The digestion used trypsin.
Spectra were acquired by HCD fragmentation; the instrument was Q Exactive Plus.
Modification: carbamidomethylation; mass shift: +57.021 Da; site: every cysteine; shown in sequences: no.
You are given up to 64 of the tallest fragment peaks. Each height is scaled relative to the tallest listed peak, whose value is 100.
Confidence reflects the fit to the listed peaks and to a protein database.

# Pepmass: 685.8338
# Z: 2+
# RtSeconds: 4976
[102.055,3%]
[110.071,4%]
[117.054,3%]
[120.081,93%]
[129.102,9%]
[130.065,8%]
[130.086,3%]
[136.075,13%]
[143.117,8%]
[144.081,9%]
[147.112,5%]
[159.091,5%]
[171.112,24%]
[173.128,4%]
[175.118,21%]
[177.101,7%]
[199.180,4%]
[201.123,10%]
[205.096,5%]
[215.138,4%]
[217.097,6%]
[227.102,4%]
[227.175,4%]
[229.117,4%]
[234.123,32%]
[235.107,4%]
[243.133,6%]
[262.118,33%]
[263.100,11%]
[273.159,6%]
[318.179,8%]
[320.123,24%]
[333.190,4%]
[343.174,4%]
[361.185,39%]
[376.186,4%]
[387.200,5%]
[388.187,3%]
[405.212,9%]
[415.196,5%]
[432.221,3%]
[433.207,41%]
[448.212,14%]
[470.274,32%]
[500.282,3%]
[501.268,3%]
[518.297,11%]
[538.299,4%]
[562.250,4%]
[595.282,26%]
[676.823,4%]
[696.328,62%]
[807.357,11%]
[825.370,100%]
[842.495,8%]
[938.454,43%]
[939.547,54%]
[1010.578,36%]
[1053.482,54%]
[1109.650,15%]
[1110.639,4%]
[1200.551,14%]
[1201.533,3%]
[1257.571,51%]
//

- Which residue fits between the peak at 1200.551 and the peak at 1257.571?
  Difference 57.020, in line with glycine (G) (residue mass 57.021).

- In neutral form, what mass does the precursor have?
  Evaluating 2 × (m/z − 1.00728) gives 1369.653 Da.

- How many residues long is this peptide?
  12 residues long.

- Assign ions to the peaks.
  175.118 → y1 +R
361.185 → y3 +GE
448.212 → y4 +S
595.282 → y5 +F
696.328 → y6 +T
825.370 → y7 +E
938.454 → y8 +I
1053.482 → y9 +D
1200.551 → y10 +F
1257.571 → y11 +G
171.112 → b2 +IG
318.179 → b3 +F
433.207 → b4 +D
343.174 → y3-H2O
807.357 → y7-H2O
415.196 → b4-H2O
143.117 → a2
405.212 → a4
676.823 → precursor-H2O 2+
177.101 → internal GF-CO
201.123 → internal DI-CO
205.096 → internal GF
215.138 → internal IE-CO
217.097 → internal FS-H2O
229.117 → internal DI
235.107 → internal FS
243.133 → internal IE
263.100 → internal FD
320.123 → internal GFD
376.186 → internal FDI
102.055 → Imm-E
120.081 → Imm-F

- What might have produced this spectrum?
  IGFDIETFSGER (confidence 99%)
Likely interfering peptide: NFVAPPNMIVIR [z=2] - b2 262.118, b4 432.221, y7 842.495, y8 939.547, y9 1010.578, y10 1109.650